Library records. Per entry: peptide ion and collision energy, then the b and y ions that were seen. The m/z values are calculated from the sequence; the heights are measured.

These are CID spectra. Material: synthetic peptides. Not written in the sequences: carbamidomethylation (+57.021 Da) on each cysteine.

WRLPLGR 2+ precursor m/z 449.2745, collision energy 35
BEGIN PEAKS
175.119  170 [y1]
232.140  40 [y2]
343.188  440 [b2]
345.224  30 [y3]
356.235  90 [y6++]
362.219  20 [b6++]
442.277  629 [y4]
456.272  60 [b3]
553.325  10 [b4]
555.361  999 [y5]
666.409  240 [b5]
723.430  350 [b6]
END PEAKS

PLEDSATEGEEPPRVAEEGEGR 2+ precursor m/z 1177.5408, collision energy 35
BEGIN PEAKS
418.204  50 [y4]
455.214  50 [b4]
547.247  60 [y5]
598.805  130 [y11++]
613.283  10 [b6]
663.326  30 [y12++]
747.327  30 [y7]
756.358  100 [y14++]
820.879  20 [y15++]
843.373  40 [b8]
846.395  70 [y8]
871.403  30 [y16++]
906.922  20 [y17++]
950.438  999 [y18++]
1007.951  170 [y19++]
1029.437  50 [b10]
1072.472  20 [y20++]
1090.485  10 [b21++]
1129.014  60 [y21++]
1158.480  100 [b11]
1196.602  430 [y11]
1325.644  80 [y12]
1508.686  20 [b14]
1511.708  120 [y14]
1607.755  10 [b15]
1807.834  120 [b17]
1936.877  100 [b18]
END PEAKS

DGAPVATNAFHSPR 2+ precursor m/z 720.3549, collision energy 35
BEGIN PEAKS
272.172  60 [y2]
341.146  20 [b4]
359.204  160 [y3]
440.214  20 [b5]
496.263  100 [y4]
500.752  80 [y9++]
511.251  30 [b6]
541.257  10 [b11++]
550.286  20 [y10++]
598.812  999 [y11++]
612.299  10 [b7]
633.299  70 [b13++]
634.331  110 [y12++]
643.331  100 [y5]
662.841  390 [y13++]
714.368  40 [y6]
797.379  30 [b9]
828.411  100 [y7]
929.459  190 [y8]
944.447  20 [b10]
1000.496  210 [y9]
1081.506  120 [b11]
1099.564  30 [y10]
1168.538  70 [b12]
1196.617  80 [y11]
1265.591  10 [b13]
END PEAKS

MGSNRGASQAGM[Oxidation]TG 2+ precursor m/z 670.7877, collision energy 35
BEGIN PEAKS
276.101  42 [b3]
324.122  62 [y3]
381.144  83 [y4]
390.144  21 [b4]
445.201  21 [b9++]
452.181  250 [y5]
480.719  21 [b10++]
509.230  94 [b11++]
533.241  31 [y11++]
546.245  229 [b5]
576.757  104 [y12++]
580.240  187 [y6]
582.748  843 [b12++]
603.267  291 [b6]
605.267  104 [y13++]
633.272  833 [b13++]
674.304  42 [b7]
738.309  73 [y8]
761.336  323 [b8]
795.330  104 [y9]
889.394  853 [b9]
951.431  42 [y10]
960.432  999 [b10]
1017.453  270 [b11]
1065.474  21 [y11]
1164.488  83 [b12]
END PEAKS

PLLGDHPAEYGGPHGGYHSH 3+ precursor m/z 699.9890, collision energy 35
BEGIN PEAKS
211.144  78 [b2]
243.109  91 [y2]
324.228  91 [b3]
380.168  39 [y3]
381.250  39 [b4]
397.670  26 [y7++]
446.196  39 [y8++]
465.738  52 [b9++]
474.707  65 [y9++]
496.277  454 [b5]
503.218  78 [y10++]
543.231  39 [y4]
547.269  26 [b10++]
575.780  91 [b11++]
584.750  389 [y11++]
600.253  52 [y5]
604.291  26 [b12++]
633.336  493 [b6]
649.271  143 [y12++]
652.817  26 [b13++]
657.274  234 [y6]
684.789  272 [y13++]
721.347  182 [b14++]
730.388  13 [b7]
733.316  973 [y14++]
749.857  91 [b15++]
778.368  52 [b16++]
794.333  234 [y7]
801.845  895 [y15++]
859.359  91 [y16++]
859.900  298 [b17++]
887.869  791 [y17++]
891.386  52 [y8]
928.429  882 [b18++]
930.468  246 [b9]
944.411  999 [y18++]
948.407  65 [y9]
971.945  934 [b19++]
1000.954  104 [y19++]
1005.429  65 [y10]
1093.531  52 [b10]
1150.553  65 [b11]
1168.492  52 [y11]
1207.574  78 [b12]
1297.534  13 [y12]
1368.572  39 [y13]
1441.686  13 [b14]
1465.624  39 [y14]
END PEAKS

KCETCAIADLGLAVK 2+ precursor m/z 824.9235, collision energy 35
BEGIN PEAKS
246.181  40 [y2]
289.133  50 [b2]
317.218  100 [y3]
418.175  50 [b3]
430.302  40 [y4]
432.191  20 [b7++]
485.800  20 [y10++]
487.324  180 [y5]
519.223  50 [b4]
525.223  20 [b9++]
565.816  20 [y11++]
581.765  20 [b10++]
600.408  999 [y6]
610.276  150 [b11++]
616.339  30 [y12++]
666.818  60 [b12++]
679.254  70 [b5]
680.861  10 [y13++]
702.336  80 [b13++]
715.435  300 [y7]
750.291  150 [b6]
751.871  160 [b14++]
760.876  240 [y14++]
786.472  749 [y8]
863.375  340 [b7]
899.556  390 [y9]
934.412  160 [b8]
970.593  320 [y10]
1049.439  869 [b9]
1130.624  330 [y11]
1162.523  130 [b10]
1219.545  140 [b11]
1231.672  360 [y12]
1332.629  140 [b12]
1360.714  270 [y13]
1403.666  210 [b13]
1502.734  180 [b14]
1520.745  310 [y14]
END PEAKS